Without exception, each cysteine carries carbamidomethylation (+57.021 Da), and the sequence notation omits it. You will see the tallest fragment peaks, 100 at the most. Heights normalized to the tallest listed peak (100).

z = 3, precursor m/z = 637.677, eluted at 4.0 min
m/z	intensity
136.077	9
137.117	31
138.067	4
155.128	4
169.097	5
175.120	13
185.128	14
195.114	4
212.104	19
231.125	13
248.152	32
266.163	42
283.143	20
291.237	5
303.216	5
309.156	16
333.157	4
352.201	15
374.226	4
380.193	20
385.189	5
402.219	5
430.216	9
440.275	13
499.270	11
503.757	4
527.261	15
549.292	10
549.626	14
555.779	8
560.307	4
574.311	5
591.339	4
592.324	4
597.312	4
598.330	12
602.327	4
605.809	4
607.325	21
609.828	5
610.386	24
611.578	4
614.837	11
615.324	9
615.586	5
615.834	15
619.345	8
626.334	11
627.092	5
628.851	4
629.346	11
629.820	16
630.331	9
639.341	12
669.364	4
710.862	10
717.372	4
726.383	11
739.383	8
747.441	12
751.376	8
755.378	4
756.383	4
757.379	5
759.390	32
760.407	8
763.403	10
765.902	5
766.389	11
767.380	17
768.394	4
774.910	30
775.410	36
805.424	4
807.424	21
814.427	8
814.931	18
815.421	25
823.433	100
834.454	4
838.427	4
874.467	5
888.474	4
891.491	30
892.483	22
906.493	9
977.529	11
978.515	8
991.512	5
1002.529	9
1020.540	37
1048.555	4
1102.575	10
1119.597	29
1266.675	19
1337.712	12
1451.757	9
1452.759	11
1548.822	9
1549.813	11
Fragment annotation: {"195.114": "PP internal", "212.104": "PN internal", "248.152": "b2-H2O", "266.163": "b2", "283.143": "PNA internal", "303.216": "y2", "309.156": "PPN internal", "333.157": "NAF internal", "374.226": "y6 2+", "380.193": "PPNA internal", "440.275": "y3", "527.261": "PPNAF internal", "549.292": "y15 3+", "549.626": "y15 3+ isotope", "560.307": "y10 2+", "574.311": "b5", "610.386": "y5", "626.334": "PPNAFV internal", "669.364": "y12 2+", "717.372": "y13-H2O 2+", "726.383": "y13 2+", "747.441": "y6", "765.902": "y14-H2O 2+", "766.389": "y14-NH3 2+", "774.910": "y14 2+", "775.410": "y14 2+ isotope", "814.427": "y15-H2O 2+", "814.931": "y15-NH3 2+", "823.433": "y15 2+", "874.467": "b8-NH3", "891.491": "b8", "1002.529": "b9-H2O", "1020.540": "b9", "1102.575": "y10-NH3", "1119.597": "y10", "1266.675": "y11", "1337.712": "y12", "1451.757": "y13", "1452.759": "y13 isotope", "1548.822": "y14", "1549.813": "y14 isotope"}
Possible sequences:
#1 HKPPNAFVEGSHGIHRK | 99%
Mods: none | Elemental formula: C85H131N29O22 | Explained intensity: 56% | Backbone bonds with an ion: 12 of 16 | Source protein: AP-2 complex subunit beta (AP2B1, P63010) | Species: Homo sapiens | Precursor neutral mass: 1910.009 Da

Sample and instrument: The sample was sourced from Homo sapiens. Sample conditions: material: cultured colon cancer cells; method: Q Exactive LC-MS/MS. Fragmentation used: HCD.